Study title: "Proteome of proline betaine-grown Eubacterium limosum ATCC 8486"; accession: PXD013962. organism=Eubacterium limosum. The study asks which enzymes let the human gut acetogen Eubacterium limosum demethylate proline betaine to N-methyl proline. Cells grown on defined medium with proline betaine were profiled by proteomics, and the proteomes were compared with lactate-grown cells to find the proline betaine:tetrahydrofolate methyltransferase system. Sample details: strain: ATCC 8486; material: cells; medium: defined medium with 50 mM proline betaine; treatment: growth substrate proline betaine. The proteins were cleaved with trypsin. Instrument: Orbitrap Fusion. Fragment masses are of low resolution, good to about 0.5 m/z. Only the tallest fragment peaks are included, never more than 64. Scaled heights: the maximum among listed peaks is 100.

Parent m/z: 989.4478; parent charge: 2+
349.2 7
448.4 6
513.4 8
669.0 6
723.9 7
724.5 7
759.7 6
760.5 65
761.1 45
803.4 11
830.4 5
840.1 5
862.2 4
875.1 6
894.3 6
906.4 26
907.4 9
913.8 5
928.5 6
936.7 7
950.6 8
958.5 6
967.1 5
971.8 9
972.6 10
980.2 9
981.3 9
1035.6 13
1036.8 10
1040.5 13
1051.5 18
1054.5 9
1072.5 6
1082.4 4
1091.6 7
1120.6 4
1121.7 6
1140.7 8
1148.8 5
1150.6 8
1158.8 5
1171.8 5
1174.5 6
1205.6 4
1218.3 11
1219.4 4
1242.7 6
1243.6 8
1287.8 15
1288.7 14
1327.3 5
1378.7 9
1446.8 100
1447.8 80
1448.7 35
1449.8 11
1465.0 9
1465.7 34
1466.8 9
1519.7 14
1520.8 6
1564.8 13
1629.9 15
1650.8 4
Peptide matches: {"GDLGAVSDDLESNQEVSDK": "fairly confident"}
Molecular formula: C79H128N22O37 | Monoisotopic mass: 1976.8811 Da | Error: -0.0 ppm | Share of listed intensity explained: 21% | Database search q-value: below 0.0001 | Protein: Na+/H+ antiporter NhaC family protein (B2M23_17470, A0AAC9W4R4) | Protein positions: 232-250 | Species: Eubacterium limosum | Precursor neutral mass: 1976.881 Da | Stretches of unproven order: G1-A5, S12-E15, S17-K19
Fragment matches: y3 at 349.2, y4 at 448.4, b6 at 513.4, y13-H2O++ at 724.5, b9 at 830.4, y8 at 906.4, y8 isotope at 907.4, y9 at 1035.6, b11-H2O at 1054.5, b11 at 1072.5, y12 at 1378.7, y13 at 1465.7, y13 isotope at 1466.8, y14 at 1564.8, b16 at 1629.9